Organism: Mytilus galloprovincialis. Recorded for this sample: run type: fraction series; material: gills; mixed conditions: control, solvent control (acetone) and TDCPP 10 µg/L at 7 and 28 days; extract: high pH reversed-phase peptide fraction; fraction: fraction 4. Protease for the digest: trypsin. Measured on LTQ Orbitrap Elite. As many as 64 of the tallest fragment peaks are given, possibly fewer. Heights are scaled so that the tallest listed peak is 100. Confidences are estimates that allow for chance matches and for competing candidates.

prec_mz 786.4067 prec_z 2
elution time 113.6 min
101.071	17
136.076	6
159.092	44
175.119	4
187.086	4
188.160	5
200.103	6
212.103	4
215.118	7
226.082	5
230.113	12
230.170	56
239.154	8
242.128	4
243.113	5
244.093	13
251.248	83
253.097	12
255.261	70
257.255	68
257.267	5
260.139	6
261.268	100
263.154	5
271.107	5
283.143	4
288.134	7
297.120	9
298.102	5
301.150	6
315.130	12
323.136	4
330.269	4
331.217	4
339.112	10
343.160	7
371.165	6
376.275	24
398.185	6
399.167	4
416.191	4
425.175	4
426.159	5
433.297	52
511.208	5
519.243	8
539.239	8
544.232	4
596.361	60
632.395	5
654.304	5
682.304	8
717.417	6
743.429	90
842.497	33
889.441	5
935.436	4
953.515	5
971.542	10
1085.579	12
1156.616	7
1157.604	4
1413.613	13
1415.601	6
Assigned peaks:
ion	m/z
y1	376.275
y2	433.297
y3	596.361
y4	743.429
y5	842.497
y6	971.542
y7	1085.579
y8	1156.616
b2	288.134
b3	416.191
b3-H2O	398.185
b3-NH3	399.167
a2	260.139
internal-ANE-H2O	297.120
internal-TQA	301.150
internal-ANE	315.130
internal-NEV	343.160
imm Q	101.071
imm Y	136.076
imm W	159.092
cleaved tag	230.170
Possible identities:
  WTQANEVFYGK(+229.16) - 99%
Modified residues: a TMT 6/10/11-plex tag on K11; Chemical formula: C71[13C]4H107N16[15N]O20; Precursor mass error: +0.4 ppm; Bond coverage: 9 of 10; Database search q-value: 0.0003; Neutral mass: 1570.799 Da